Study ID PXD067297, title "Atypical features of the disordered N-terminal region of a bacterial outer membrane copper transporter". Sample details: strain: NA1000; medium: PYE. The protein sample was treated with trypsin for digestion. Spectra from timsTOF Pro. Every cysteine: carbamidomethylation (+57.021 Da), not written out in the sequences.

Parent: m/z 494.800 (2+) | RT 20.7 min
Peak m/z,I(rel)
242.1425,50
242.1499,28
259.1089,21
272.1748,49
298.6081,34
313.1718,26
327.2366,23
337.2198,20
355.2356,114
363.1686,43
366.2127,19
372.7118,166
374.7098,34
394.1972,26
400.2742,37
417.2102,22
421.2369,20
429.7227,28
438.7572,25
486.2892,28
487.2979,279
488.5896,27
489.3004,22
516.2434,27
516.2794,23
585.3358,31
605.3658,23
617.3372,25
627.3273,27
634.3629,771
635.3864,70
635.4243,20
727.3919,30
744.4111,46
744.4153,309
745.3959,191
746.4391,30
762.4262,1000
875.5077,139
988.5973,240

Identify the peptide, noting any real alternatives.
IIQFSKPR - 0.99

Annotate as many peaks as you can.
242.15 is int. IQ | 272.17 is y2 | 327.24 is a3 | 337.22 is b3-H2O | 355.24 is b3 | 363.17 is int. QFS | 372.71 is y6-H2O^2+ | 400.27 is y3 | 486.29 is precursor-NH3^2+ | 487.30 is y4 | 617.34 is y5-NH3 | 634.36 is y5 | 744.42 is y6-H2O | 745.40 is y6-NH3 | 762.43 is y6 | 875.51 is y7 | 988.60 is precursor

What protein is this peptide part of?
Metallophosphatase family protein (CCNA_00167, A0A0H3C3X6), residues 260 to 267.

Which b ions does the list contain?
b3.

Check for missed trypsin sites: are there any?
None present.

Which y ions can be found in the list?
y2, y3, y4, y5, y6 and y7.